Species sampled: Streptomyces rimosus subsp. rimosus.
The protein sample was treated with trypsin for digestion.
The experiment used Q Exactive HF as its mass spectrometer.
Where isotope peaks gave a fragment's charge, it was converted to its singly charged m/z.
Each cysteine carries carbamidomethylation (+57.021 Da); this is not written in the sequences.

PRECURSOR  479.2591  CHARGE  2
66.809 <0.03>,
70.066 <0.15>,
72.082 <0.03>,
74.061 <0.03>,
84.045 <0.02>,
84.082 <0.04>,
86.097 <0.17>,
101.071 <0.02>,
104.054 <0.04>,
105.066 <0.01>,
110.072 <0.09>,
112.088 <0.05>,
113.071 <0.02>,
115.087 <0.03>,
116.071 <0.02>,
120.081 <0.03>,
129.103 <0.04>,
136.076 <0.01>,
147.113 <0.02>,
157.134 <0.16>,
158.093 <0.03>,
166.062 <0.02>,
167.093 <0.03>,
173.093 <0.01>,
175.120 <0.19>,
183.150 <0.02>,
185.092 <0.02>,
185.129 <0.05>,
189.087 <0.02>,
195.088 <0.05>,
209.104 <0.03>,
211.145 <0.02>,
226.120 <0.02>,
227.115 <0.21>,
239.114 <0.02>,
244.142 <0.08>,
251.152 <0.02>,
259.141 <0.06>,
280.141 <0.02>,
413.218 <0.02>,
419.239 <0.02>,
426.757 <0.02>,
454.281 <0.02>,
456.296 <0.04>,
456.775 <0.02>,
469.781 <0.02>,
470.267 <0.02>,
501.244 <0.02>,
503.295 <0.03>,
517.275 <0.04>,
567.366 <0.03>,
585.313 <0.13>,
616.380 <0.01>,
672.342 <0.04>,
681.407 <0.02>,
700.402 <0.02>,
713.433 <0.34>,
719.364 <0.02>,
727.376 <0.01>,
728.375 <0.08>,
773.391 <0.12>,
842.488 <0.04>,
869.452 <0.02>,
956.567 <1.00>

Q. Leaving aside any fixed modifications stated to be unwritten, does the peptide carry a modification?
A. No reportable modification.

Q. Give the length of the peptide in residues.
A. The peptide has 9 residues.

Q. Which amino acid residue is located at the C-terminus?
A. Arginine, R.

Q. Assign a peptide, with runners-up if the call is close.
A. AITSPQNAR
Reliability: near certain, 98%

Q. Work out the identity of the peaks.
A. y1 (175.120); y5 (585.313); y6 (672.342); y7 (773.391); b2 (185.129); b5 (470.267); y1-NH3 (158.093); y8-NH3 (869.452); a2 (157.134); immonium P (70.066); immonium T (74.061); immonium Q-NH3 (84.045); immonium L/I (86.097); immonium Q (101.071); immonium R-NH3 (112.088)

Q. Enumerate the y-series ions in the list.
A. y1, y5, y6 and y7.

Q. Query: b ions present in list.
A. b2 and b5.

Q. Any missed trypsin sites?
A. Zero.